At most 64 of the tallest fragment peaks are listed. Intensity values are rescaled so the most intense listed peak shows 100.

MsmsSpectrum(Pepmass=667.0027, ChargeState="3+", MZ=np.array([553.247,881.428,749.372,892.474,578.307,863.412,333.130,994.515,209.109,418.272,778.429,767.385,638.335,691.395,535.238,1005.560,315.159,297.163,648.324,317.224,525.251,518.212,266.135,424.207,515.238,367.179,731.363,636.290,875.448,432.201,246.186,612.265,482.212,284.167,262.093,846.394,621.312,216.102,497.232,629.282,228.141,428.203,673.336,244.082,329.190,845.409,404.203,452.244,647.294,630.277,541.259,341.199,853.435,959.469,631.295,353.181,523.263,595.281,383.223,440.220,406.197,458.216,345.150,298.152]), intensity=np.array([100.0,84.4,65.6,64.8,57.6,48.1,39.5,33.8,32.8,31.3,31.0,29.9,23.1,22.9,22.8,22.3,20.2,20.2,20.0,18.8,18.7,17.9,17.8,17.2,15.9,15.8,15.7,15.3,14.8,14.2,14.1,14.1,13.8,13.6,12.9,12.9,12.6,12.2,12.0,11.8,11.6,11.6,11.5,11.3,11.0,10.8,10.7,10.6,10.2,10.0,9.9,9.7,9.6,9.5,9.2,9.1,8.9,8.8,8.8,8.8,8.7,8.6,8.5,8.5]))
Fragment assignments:
- 246.19: y2 +VK
- 317.22: y3 +A
- 418.27: y4 +T
- 578.31: y5 +C(cam)
- 691.40: y6 +I
- 778.43: y7 +S
- 892.47: y8 +N
- 1005.56: y9 +L
- 209.11: b2 +AH
- 367.18: b4 +GT
- 553.25: b6 +GE
- 767.39: b8 +LT
- 881.43: b9 +N
- 994.52: b10 +L
- 875.45: y8-17
- 535.24: b6-18
- 648.32: b7-18
- 749.37: b8-18
- 863.41: b9-18
- 525.25: a6
- 853.44: a9
- 216.10: internal TN
- 228.14: internal NL
- 244.08: internal C(cam)T-18
- 262.09: internal C(cam)T
- 329.19: internal LTN
- 333.13: internal C(cam)TA
- 345.15: internal GTGE
- 432.20: internal C(cam)TAV
Suggested sequence: AHGTGELTNLLNSIC(cam)TAVK
Confidence in the match: 99%
Modifications: carbamidomethylation on C15
Molecular formula: C84H143N25O29S
Theoretical neutral mass: 1998.0204 Da
Cleavages seen: 13 of 18
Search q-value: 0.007
Protein match: Fructose-1,6-bisphosphatase 1 (fbp1b, A0A671VE97)
Residues: 25-43
Neutral mass: 1997.986 Da
Residues the ladder does not order: A1-H2, G3-T4, G5-E6, L7-T8, V18-K19

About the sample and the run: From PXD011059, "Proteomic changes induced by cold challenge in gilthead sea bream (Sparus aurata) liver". organism=Sparus aurata. Liver lysed in urea/thiourea/CHAPS buffer with TissueLyser; filter-aided sample preparation (reduction, alkylation, trypsin); nanoLC (NanoAcquity) coupled to Q-TOF Ultima MS/MS; Sequest-HT in Proteome Discoverer; label-free quantification. Recorded for this sample: material: liver (pool of three fish); time: t1 (end of 4-week cooling to 11 °C); medium: experimental feed formulation; setting: recirculating aquaculture system tanks; extract: urea/thiourea/CHAPS protein extract, filter-aided tryptic digest. Cleaved with trypsin. Instrument: Q-Tof Ultima.